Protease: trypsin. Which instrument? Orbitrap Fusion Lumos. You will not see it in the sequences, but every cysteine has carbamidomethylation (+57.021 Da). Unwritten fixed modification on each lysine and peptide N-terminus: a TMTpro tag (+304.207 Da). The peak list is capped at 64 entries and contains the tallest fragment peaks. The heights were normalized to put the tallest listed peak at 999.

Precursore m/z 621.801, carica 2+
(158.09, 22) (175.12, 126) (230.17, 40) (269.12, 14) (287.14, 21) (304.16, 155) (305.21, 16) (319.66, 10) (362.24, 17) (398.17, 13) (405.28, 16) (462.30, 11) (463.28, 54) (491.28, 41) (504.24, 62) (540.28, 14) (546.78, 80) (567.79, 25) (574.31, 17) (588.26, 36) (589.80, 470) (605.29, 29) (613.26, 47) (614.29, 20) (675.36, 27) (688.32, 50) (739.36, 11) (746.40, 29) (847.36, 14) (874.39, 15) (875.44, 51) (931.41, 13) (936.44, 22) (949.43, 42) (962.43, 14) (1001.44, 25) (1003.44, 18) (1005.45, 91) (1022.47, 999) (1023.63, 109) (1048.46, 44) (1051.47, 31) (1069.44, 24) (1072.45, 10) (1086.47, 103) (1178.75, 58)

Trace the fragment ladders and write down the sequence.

Precursor m/z = 621.801, charge = 2+, neutral mass = 1241.587 Da.

Beginning at water plus a proton (19.018), read the y ions from the C-terminus:
y1 175.12: +156.10 = R
y2 304.16: +129.04 = E
y4 504.24: +200.08 = perhaps A + E (order unknown)
y5 605.29: +101.05 = T
Spacing between the final y ion and MH+: 637.30 = perhaps M(+15.99) + W, after taking off the terminal +304.21 (order unknown)

From the N-terminus, the b series, with one proton (1.007) as its origin:
b1 362.24: +361.23 = G with the terminal +304.21
b2 491.28: +129.04 = E
b4 739.36: +248.08 = perhaps M(+15.99) + T (order unknown)

The complement of y 605.29 lies 147.03 from b 491.28: M(+15.99)

These singly charged ions give only part of the sequence: GEM[Oxidation]T(200.08 Da)ER.

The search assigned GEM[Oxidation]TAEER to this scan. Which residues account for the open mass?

AE weighs 200.080, for the gap of 200.08.
Calculated mass 1241.588 Da; observed 1241.587 Da.

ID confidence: high
Marked peaks:
m/z 175.12: y1+
m/z 304.16: y2+
m/z 504.24: y4+
m/z 605.29: y5+
m/z 362.24: b1+
m/z 491.28: b2+
m/z 739.36: b4+
m/z 158.09: y1-NH3+
m/z 287.14: y2-NH3+
m/z 588.26: y5-NH3+
m/z 688.32: y6-CH4SO+
m/z 574.31: b3-CH4SO+
m/z 675.36: b4-CH4SO+
m/z 746.40: b5-CH4SO+
m/z 875.44: b6-CH4SO+
m/z 463.28: a2+
m/z 589.80: precursor-CH4SO++
m/z 305.21: whole tag